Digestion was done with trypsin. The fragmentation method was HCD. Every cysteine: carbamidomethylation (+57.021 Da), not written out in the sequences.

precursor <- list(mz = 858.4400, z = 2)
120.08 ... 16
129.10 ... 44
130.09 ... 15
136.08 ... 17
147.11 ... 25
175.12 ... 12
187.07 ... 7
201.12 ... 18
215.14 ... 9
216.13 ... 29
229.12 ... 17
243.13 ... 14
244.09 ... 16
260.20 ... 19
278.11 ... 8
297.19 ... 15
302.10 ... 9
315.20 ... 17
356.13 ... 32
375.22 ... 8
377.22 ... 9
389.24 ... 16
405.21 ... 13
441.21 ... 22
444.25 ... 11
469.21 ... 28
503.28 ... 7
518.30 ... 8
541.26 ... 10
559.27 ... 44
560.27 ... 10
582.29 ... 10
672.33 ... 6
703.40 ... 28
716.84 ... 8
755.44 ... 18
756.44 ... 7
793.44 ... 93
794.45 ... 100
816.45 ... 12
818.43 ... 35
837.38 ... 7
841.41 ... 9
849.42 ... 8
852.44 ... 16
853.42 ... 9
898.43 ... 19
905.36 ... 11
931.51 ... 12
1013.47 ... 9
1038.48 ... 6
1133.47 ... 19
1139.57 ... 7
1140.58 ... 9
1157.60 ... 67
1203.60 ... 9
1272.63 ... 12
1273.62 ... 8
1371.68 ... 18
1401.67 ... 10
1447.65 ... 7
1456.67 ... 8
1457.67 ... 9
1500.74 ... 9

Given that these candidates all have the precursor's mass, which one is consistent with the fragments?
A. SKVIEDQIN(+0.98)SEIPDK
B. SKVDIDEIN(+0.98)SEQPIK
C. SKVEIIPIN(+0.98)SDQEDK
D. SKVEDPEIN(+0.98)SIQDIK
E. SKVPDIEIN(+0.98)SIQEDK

D - SKVEDPEIN(+0.98)SIQDIK.

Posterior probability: 90%
Ion assignments:
m/z 129.10: y1-H2O
m/z 130.09: y1-NH3
m/z 147.11: y1
m/z 216.13: b2
m/z 260.20: y2
m/z 297.19: b3-H2O
m/z 315.20: b3
m/z 375.22: y3
m/z 441.21: b8-NH3(2+)
m/z 503.28: y4
m/z 541.26: b5-H2O
m/z 559.27: b5
m/z 703.40: y6
m/z 818.43: y7
m/z 931.51: y8
m/z 1013.47: b9
m/z 1140.58: y10-NH3
m/z 1157.60: y10
m/z 1272.63: y11
m/z 1401.67: y12
m/z 1456.67: b13
m/z 1457.67: b13 iso1
m/z 1500.74: y13